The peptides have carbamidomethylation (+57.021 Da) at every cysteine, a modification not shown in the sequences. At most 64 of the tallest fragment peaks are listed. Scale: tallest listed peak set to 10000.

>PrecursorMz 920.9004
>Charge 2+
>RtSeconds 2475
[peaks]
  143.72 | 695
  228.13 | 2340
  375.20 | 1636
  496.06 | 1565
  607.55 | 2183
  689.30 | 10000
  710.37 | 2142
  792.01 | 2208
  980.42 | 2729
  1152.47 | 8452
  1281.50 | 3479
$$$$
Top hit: INFANEGDYQPECGAR
Conf.: probable, 90%
Mods: only the fixed ones; Molecular formula: C77H113N23O28S; Backbone bonds with an ion: 5 of 15; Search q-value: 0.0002; Protein match: Type II HSP40 co-chaperone (SIS1, Q59V92); Protein's organism: Candida albicans; Measured neutral mass: 1839.786 Da
Annotation: 689.30 is y_6; 1152.47 is b_10; 1281.50 is y_11; 980.42 is y_8; 228.13 is b_2; 375.20 is b_3

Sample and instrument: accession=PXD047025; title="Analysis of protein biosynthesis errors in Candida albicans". The sample material stems from Candida albicans. Sample conditions: strain: T0; genotype: wild type; material: cells; medium: YPD; time: exponential phase (OD 1.0-1.5). The proteins had been digested by trypsin. Instrument used: Q Exactive.